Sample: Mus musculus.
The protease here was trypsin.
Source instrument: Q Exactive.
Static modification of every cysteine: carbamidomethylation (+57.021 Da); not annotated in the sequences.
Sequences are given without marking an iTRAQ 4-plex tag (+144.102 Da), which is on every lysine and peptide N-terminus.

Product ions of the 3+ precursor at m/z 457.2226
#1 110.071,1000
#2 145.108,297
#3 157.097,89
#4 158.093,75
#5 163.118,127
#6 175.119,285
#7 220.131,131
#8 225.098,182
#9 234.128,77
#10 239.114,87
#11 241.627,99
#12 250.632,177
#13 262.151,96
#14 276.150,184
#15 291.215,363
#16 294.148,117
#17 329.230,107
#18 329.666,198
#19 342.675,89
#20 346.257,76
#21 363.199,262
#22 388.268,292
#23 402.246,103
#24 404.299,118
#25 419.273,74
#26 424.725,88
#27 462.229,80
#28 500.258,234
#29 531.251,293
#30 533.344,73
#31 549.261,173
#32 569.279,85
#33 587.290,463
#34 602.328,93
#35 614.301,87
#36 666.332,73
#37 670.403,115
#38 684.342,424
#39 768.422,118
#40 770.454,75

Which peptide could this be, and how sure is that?
MWSHPSHTSR
Confidence: very strong, 99%

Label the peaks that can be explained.
immonium H = 110.071, y5 = 587.290, y6 = 684.342, cleaved tag = 145.108, b3-18 = 531.251, y1 = 175.119, y3 = 363.199, y4 = 500.258, b1 = 276.150, internal SH = 225.098, y4(2+) = 250.632, b3 = 549.261, y5(2+) = 294.148, y4-18(2+) = 241.627, y2 = 262.151, y6(2+) = 342.675, internal HT = 239.114, y5-18 = 569.279, b2 = 462.229, y1-17 = 158.093, y6-18 = 666.332

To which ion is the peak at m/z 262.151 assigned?
At m/z 262.151 the ion is y2, which denotes the last 2 residues (SR), charge 1+.

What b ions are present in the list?
b1, b2 and b3.

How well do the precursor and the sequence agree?
Error -1.4 ppm vs. calculated m/z 457.2232.